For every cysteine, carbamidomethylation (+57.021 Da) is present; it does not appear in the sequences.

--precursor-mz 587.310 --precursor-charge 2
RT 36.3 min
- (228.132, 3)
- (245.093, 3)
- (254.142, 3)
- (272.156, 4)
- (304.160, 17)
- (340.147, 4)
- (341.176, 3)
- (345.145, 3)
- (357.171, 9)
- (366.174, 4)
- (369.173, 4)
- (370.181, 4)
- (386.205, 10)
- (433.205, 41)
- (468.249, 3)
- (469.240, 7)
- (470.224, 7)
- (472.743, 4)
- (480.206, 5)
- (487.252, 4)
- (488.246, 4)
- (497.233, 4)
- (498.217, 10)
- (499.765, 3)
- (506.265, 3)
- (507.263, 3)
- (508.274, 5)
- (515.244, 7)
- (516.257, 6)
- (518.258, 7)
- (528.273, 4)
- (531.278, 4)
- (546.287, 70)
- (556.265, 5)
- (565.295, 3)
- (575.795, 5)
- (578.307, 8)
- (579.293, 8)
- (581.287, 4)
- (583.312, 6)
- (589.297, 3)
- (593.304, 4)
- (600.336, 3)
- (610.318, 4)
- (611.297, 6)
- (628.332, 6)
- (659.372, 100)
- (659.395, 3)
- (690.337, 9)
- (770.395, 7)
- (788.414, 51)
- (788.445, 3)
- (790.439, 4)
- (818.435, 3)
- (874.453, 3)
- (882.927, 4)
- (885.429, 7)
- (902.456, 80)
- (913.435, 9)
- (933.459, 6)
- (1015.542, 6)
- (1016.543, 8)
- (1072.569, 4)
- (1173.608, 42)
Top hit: TGLNELLEER - 0.99
Mods: none
Monoisotopic mass: 1172.6037 Da
Explained intensity: 74%
From protein: histidine kinase (CCNA_02967, A0A0H3CBZ2)
Protein positions: 404-413
Observed mass: 1172.605 Da
Termini: one end was not made by the enzyme
Order not shown by the fragments: E9-R10
Assigned peaks:
  228.13 internal LN
  272.16 b3
  304.16 y2
  369.17 b4-NH3
  386.21 b4
  433.21 y3
  487.25 a5
  497.23 b5-H2O
  498.22 b5-NH3
  499.77 y8-NH3++
  508.27 y8++
  515.24 b5
  528.27 y4-H2O
  546.29 y4
  578.31 precursor-H2O++
  600.34 a6
  610.32 b6-H2O
  611.30 b6-NH3
  628.33 b6
  659.37 y5
  770.40 y6-H2O
  788.41 y6
  885.43 y7-NH3
  902.46 y7
  1015.54 y8
  1072.57 y9
  1173.61 precursor

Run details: This sample is of Caulobacter vibrioides NA1000 origin. The study examines how Caulobacter vibrioides delivers copper to its aa3-type and cbb3-type cytochrome c oxidases, including the roles of the FixI ATPase, the PccA chaperone, CtaG and the outer membrane receptor TccA. Label-free proteomics compared whole-cell proteomes of wild type and Cu-trafficking or oxidase mutants, and of cells grown aerobically or microaerobically in PYE medium. Sample details: strain: NA1000; material: whole cells. The protease here was trypsin. What were the spectra measured on? timsTOF Pro.